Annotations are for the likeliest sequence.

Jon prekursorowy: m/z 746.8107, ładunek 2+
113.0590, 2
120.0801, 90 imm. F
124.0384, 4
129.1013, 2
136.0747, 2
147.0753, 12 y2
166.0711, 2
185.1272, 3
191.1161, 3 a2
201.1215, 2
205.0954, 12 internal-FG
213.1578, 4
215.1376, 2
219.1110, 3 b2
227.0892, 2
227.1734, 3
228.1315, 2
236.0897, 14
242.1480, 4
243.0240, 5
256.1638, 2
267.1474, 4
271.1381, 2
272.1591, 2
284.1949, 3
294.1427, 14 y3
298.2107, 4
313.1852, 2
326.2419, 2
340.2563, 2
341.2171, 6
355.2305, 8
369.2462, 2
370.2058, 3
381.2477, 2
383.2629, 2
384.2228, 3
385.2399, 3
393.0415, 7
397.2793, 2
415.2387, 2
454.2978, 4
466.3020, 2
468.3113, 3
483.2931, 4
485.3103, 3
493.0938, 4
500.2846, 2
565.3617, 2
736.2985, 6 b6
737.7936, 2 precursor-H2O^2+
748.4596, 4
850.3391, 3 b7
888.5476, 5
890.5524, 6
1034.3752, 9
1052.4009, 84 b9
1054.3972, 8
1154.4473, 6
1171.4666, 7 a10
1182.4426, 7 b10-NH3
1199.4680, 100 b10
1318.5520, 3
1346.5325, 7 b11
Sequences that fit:
1. AFDRMDNSDFFGA, secure
Chemical formula: C65H89N17O22S | Calculated mass: 1491.6089 Da | Explained intensity: 66% | Cleavages seen: 6 of 12 | Species: Caenorhabditis elegans | Observed mass: 1491.607 Da | Order taken from the database: A1-F2, D3-D6, S8-D9, G12-A13

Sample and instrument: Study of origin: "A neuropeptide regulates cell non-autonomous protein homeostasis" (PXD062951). Sample species: Caenorhabditis elegans. The study asks how activating the endoplasmic reticulum unfolded protein response in glia signals to peripheral tissues in C. elegans, and which neuropeptides are involved. Endogenous neuropeptides were profiled in day 2 adult worms from different strains, with ten replicates per strain, alongside genetic screens that pointed to FLP-17. Sample conditions: material: whole worms (adult hermaphrodites); time: day 2 of adulthood; medium: liquid culture with E. coli OP50; extract: methanol/water/acetic acid peptide extract, delipidated, size-excluded, C18 desalted. The experiment did not involve protease digestion of the sample. MS instrument: Q Exactive.